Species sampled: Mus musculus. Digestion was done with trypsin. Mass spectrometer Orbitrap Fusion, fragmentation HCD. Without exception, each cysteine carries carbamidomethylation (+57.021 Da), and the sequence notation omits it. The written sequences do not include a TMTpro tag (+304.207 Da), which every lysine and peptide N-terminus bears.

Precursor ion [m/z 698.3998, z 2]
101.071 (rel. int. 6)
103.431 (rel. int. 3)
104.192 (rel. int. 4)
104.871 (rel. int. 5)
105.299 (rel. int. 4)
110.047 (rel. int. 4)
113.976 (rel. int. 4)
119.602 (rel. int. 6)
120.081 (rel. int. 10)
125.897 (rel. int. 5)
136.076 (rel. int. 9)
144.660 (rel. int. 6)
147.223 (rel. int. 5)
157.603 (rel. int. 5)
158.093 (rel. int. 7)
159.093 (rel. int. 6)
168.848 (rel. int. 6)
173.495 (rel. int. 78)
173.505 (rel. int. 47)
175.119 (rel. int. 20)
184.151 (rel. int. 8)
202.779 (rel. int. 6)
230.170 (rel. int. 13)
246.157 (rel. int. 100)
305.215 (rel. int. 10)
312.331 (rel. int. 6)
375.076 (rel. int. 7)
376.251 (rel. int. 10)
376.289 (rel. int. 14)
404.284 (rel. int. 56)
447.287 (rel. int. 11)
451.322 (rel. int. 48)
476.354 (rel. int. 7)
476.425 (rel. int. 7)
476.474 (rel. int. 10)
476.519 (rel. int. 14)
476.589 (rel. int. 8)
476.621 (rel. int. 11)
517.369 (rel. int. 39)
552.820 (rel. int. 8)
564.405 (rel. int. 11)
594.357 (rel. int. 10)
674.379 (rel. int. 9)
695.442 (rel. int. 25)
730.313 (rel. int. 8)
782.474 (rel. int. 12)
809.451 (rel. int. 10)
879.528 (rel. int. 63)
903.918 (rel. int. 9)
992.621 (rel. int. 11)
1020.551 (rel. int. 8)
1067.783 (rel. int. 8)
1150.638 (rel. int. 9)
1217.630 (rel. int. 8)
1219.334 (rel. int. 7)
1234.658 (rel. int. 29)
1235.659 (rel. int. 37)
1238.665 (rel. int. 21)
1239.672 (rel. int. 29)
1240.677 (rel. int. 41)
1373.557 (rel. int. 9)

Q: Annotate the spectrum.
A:
- 175.119: y1 +R
- 246.157: y2 +A
- 674.379: y6
- 1020.551: y9 +AFQ
- 376.251: b1 +A
- 447.287: b2 +A
- 594.357: b3 +F
- 809.451: b5 +QS
- 1150.638: b8 +LLD
- 158.093: y1-NH3
- 101.071: Q immonium
- 120.081: F immonium
- 305.215: intact tag

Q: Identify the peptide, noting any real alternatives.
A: AAFQSLLDAR (99%)

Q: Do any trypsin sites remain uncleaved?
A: None present.